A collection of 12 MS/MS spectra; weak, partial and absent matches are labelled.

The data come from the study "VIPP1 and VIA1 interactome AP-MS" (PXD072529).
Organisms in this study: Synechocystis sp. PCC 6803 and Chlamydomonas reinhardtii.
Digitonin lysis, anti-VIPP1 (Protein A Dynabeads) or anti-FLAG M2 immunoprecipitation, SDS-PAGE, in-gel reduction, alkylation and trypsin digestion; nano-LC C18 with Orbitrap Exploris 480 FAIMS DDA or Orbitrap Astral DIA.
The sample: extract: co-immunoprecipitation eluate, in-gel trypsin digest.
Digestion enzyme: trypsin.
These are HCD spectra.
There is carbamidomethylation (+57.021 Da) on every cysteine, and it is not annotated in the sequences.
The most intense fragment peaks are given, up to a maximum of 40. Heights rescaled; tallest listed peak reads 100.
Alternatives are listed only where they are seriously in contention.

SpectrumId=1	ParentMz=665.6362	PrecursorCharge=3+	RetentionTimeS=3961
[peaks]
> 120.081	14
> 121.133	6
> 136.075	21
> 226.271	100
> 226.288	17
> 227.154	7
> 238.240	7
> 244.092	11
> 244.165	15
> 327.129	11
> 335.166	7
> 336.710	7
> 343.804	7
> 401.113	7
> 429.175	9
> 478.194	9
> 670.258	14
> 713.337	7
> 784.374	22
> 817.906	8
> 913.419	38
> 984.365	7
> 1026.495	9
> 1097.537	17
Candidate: ENTFDGAYAIEATCHAPK (good, 90%)
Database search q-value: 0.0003
Organism: Chlamydomonas reinhardtii
Observed mass: 1993.887 Da
Explained peaks: F immonium (120.081), Y immonium (136.075), b2 (244.092), y2 (244.165), b3-H2O (327.129), int. NTFD (478.194), y6 (713.337), y7 (784.374), y8 (913.419), y9 (1026.495), y10 (1097.537)

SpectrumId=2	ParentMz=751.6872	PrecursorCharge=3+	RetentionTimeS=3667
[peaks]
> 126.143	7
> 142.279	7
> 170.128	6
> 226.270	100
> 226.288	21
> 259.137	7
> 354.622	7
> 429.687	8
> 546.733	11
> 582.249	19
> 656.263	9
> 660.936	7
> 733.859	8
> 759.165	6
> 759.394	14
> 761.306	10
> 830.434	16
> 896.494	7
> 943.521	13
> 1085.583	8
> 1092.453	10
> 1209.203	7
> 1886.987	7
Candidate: ADRDESSPYAAM(+15.99)LAAQDVAQK (good, 90%)
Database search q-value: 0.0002
Organism: Chlamydomonas reinhardtii
Observed mass: 2252.040 Da
Explained peaks: b8²⁺ (429.687), b10²⁺ (546.733), b11²⁺ (582.249), b6-H2O (656.263), y7 (759.394), b7 (761.306), y8 (830.434), y9 (943.521), b10 (1092.453)

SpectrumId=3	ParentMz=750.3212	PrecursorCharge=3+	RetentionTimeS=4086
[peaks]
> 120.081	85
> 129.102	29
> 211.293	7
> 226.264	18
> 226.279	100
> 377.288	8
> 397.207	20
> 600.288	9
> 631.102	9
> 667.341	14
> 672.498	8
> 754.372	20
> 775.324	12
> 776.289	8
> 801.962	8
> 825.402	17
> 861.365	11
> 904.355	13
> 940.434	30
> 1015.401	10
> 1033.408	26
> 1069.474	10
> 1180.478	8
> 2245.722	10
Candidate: GDFKPDDEEFEDASGNVYSK (good, 90%)
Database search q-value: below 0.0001
Organism: Chlamydomonas reinhardtii
Observed mass: 2247.942 Da
Explained peaks: F immonium (120.081), y1-H2O (129.102), y3 (397.207), y6 (667.341), y7 (754.372), b7 (775.324), y8 (825.402), b8 (904.355), y9 (940.434), b9-H2O (1015.401), b9 (1033.408), y10 (1069.474), b10 (1180.478)

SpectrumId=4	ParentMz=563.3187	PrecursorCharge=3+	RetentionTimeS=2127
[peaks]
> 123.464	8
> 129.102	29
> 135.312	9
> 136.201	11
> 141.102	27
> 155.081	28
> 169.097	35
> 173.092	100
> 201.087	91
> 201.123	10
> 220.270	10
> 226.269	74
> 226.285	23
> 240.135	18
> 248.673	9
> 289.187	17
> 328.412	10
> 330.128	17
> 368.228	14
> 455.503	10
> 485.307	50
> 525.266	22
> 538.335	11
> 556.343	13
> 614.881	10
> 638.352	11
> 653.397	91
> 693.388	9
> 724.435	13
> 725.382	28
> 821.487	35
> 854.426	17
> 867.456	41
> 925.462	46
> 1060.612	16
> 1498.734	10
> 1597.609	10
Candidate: AEEVAKPAAPAPAPVAAK (firm, 99%)
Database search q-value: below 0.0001
Organism: Chlamydomonas reinhardtii
Observed mass: 1686.934 Da
Explained peaks: y1-H2O (129.102), int. PA-CO (141.102), int. PA (169.097), a2 (173.092), b2 (201.087), y2-NH3 (201.123), int. PAA (240.135), y3 (289.187), b3 (330.128), int. AKPA (368.228), y5 (485.307), y6 (556.343), y7 (653.397), y8 (724.435), b7 (725.382), y9 (821.487), b9 (867.456), y12 (1060.612)

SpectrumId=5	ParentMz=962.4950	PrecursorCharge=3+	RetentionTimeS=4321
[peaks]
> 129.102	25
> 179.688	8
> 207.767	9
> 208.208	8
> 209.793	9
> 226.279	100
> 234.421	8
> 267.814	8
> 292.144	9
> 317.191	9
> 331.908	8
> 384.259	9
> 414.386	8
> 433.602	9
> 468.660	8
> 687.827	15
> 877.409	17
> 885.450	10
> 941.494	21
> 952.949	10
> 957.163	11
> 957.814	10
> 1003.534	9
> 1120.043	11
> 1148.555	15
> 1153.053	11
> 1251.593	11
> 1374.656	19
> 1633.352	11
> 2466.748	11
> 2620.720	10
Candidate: KAALSIGNVKPLGDM(+15.99)PEGTIVCNVEEK (tentative, 60%)
Observed mass: 2884.463 Da
Explained peaks: y1-H2O (129.102), b4 (384.259), y12²⁺ (687.827), y7 (877.409), y10 (1148.555), y23²⁺ (1251.593), y12 (1374.656)

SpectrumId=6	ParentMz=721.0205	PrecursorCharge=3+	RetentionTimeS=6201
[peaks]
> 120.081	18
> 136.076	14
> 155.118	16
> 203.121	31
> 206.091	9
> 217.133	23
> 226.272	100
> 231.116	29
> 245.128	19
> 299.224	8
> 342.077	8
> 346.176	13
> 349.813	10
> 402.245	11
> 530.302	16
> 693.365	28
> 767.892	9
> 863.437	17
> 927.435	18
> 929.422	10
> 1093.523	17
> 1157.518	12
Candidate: VMAPFTPFLTESM(+15.99)YQNLR (good, 90%)
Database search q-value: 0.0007
Organism: Chlamydomonas reinhardtii
Observed mass: 2160.040 Da
Explained peaks: F immonium (120.081), Y immonium (136.076), a2 (203.121), int. PF-CO (217.133), b2 (231.116), int. PF (245.128), int. PFT (346.176), y3 (402.245), y4 (530.302), y5 (693.365), y7-CH4SO (863.437), y7 (927.435), y9-CH4SO (1093.523), y9 (1157.518)

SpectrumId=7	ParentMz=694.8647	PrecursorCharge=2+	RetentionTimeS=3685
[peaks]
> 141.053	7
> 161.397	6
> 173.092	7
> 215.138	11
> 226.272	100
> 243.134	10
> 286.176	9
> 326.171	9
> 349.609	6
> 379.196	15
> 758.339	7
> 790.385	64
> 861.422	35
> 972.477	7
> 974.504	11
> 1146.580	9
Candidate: ELTALAPSACTVR (good, 90%)
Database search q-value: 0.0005
Organism: Chlamydomonas reinhardtii
Observed mass: 1387.715 Da
Explained peaks: int. TA (173.092), a2 (215.138), b2 (243.134), int. LTA (286.176), b3-H2O (326.171), y7 (790.385), y8 (861.422), y9 (974.504), y11 (1146.580)

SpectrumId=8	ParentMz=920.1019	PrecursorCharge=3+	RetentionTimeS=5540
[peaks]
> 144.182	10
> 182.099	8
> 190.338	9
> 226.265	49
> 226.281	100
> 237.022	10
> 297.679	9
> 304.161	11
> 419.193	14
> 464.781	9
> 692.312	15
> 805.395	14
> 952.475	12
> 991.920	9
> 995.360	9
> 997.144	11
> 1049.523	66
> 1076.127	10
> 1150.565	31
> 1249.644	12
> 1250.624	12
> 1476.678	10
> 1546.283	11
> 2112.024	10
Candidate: ATM(+15.99)VCIPTTSGTGSEVTPFSVVTDER (good, 90%)
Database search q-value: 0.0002
Observed mass: 2757.284 Da
Explained peaks: y2 (304.161), b4 (419.193), b6 (692.312), y7 (805.395), y8 (952.475), y9 (1049.523), y10 (1150.565), y11 (1249.644)

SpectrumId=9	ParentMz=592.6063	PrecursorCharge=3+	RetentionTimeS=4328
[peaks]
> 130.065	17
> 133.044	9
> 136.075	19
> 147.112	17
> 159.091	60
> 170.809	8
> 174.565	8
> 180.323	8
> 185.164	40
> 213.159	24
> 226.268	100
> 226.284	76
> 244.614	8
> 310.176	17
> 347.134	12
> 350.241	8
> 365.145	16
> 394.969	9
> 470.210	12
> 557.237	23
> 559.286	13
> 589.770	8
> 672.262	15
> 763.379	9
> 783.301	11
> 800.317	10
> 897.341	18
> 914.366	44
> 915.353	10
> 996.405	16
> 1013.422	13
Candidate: VLNSYWVNQDSCYK (firm, 99%)
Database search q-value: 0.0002
Organism: Chlamydomonas reinhardtii
Observed mass: 1774.797 Da
Explained peaks: C(cam) immonium (133.044), Y immonium (136.075), y1 (147.112), W immonium (159.091), a2 (185.164), b2 (213.159), y2 (310.176), int. NSY-H2O (347.134), int. NSY (365.145), y3 (470.210), y4 (557.237), b5-H2O (559.286), y5 (672.262), b6 (763.379), y6-NH3 (783.301), y6 (800.317), y7-NH3 (897.341), y7 (914.366), y8-NH3 (996.405), y8 (1013.422)

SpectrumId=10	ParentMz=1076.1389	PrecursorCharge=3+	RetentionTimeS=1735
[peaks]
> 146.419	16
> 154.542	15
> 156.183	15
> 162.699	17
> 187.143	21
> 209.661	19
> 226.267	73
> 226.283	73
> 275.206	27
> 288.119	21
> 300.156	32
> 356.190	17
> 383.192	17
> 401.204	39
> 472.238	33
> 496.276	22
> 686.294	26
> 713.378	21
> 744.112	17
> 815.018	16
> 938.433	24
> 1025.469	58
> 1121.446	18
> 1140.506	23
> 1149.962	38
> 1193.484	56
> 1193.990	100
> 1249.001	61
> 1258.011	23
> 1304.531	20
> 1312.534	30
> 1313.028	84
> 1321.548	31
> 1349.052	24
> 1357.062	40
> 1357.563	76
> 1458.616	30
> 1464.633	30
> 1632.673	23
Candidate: IGETLAQQSGSSSSSSSSSSGSSDSGSSSSEEKK (good, 90%)
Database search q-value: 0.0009
Organism: Chlamydomonas reinhardtii
Observed mass: 3225.395 Da
Explained peaks: y2 (275.206), int. GET (288.119), b3 (300.156), b4-H2O (383.192), b4 (401.204), b5-H2O (496.276), y14²⁺ (686.294), b7 (713.378), y9 (938.433), y10 (1025.469), y24²⁺ (1121.446), y11 (1140.506), y25²⁺ (1149.962), y26²⁺ (1193.484), y26²⁺+i (1193.990), y27-NH3²⁺ (1249.001), y28-H2O²⁺ (1312.534), y28-NH3²⁺ (1313.028), y28²⁺ (1321.548), y29²⁺ (1357.062), y29²⁺+i (1357.563), y15 (1458.616), y17 (1632.673)

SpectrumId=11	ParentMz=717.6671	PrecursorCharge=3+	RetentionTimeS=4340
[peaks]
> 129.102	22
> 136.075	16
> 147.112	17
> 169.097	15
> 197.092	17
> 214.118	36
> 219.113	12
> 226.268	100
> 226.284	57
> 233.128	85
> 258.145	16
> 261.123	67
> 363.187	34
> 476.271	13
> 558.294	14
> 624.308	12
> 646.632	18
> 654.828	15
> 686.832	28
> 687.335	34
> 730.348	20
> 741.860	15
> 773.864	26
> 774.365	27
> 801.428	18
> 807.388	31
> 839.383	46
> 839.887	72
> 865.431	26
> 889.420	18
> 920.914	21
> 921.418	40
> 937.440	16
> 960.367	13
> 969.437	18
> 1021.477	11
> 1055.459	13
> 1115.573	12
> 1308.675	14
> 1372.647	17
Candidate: VNPYMSSPCHIELM(+15.99)ISEK (firm, 99%)
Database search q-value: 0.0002
Organism: Chlamydomonas reinhardtii
Observed mass: 2149.979 Da
Explained peaks: y1-H2O (129.102), Y immonium (136.075), y1 (147.112), b2-NH3 (197.092), b2 (214.118), y2-H2O (258.145), y3 (363.187), y4 (476.271), y9²⁺ (558.294), y16³⁺ (646.632), y11-CH4SO²⁺ (654.828), y11²⁺ (686.832), y11²⁺+i (687.335), y12²⁺ (730.348), y13-CH4SO²⁺ (741.860), y13²⁺ (773.864), y13²⁺+i (774.365), y7-CH4SO (801.428), y14-CH4SO²⁺ (807.388), y14²⁺ (839.383), y14²⁺+i (839.887), y7 (865.431), y15²⁺ (920.914), y15²⁺+i (921.418), y16-CH4SO²⁺ (937.440), y16²⁺ (969.437), y9 (1115.573), y11 (1372.647)

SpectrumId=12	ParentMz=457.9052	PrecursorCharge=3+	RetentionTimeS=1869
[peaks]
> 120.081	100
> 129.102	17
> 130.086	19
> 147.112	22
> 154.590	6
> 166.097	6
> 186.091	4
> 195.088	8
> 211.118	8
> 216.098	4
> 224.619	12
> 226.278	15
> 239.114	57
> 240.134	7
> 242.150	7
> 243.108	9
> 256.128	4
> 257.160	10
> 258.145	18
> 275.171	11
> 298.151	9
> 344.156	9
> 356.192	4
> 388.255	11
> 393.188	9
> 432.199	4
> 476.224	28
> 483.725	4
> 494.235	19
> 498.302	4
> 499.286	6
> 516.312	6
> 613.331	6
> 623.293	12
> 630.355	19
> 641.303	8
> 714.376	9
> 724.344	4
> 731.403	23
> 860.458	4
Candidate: HTPGTFTNQIQK (firm, 99%)
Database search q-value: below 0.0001
Organism: Chlamydomonas reinhardtii
Observed mass: 1370.694 Da
Explained peaks: F immonium (120.081), y1-H2O (129.102), y1-NH3 (130.086), y1 (147.112), a2 (211.118), int. TN (216.098), b2 (239.114), int. QI (242.150), int. NQ (243.108), int. TPG (256.128), y2-H2O (257.160), y2-NH3 (258.145), y2 (275.171), int. TNQ (344.156), int. NQI (356.192), y3 (388.255), b4 (393.188), b5-H2O (476.224), b9-H2O²⁺ (483.725), b5 (494.235), y4-H2O (498.302), y4-NH3 (499.286), y4 (516.312), y5-NH3 (613.331), b6-H2O (623.293), y5 (630.355), b6 (641.303), y6-NH3 (714.376), b7-H2O (724.344), y6 (731.403), y7-H2O (860.458)